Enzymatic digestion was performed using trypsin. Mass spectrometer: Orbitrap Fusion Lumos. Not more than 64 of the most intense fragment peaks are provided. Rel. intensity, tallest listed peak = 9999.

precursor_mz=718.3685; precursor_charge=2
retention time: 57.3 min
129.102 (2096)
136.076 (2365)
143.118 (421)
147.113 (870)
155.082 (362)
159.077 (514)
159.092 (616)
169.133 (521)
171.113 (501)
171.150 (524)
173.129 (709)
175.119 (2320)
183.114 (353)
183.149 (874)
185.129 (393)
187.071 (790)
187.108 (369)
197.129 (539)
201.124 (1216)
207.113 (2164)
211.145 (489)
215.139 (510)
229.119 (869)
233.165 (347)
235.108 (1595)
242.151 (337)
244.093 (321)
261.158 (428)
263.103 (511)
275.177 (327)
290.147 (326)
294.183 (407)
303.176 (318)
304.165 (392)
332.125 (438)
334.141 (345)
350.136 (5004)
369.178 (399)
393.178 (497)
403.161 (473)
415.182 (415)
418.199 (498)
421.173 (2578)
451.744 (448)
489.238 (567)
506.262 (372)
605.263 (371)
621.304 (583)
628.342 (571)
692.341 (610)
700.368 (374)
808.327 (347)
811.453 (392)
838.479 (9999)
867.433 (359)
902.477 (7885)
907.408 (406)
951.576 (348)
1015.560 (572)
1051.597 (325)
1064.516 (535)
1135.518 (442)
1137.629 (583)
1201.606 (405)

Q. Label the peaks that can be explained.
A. 175.12 is y1 +R, 290.15 is y2 +N(+0.98), 621.30 is y5 +ALM(+15.99), 692.34 is y6 +A, 902.48 is y8 +PL, 451.74 is y8(2+), 1015.56 is y9 +L, 235.11 is b2 +SF, 350.14 is b3 +D, 421.17 is b4 +A, 628.34 is y6-CH4SO, 838.48 is y8-CH4SO, 1137.63 is y11-CH4SO, 332.13 is b3-H2O, 403.16 is b4-H2O, 207.11 is a2, 393.18 is a4, 159.08 is int DA-CO, 183.15 is int LP-CO, 185.13 is int AL, 187.07 is int DA, 211.15 is int LP, 263.10 is int FD, 334.14 is int FDA

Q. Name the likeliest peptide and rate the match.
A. SFDALPLAALM(+15.99)N(+0.98)R
Reliability: very high, 99%

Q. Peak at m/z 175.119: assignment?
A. The peak at m/z 175.119 is assigned to y1, which represents the last residue (R), charge 1+.

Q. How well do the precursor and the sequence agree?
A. theoretical_mz=718.3661; error=+3.3 ppm.

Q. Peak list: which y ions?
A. y1, y2, y5, y6, y8 and y9.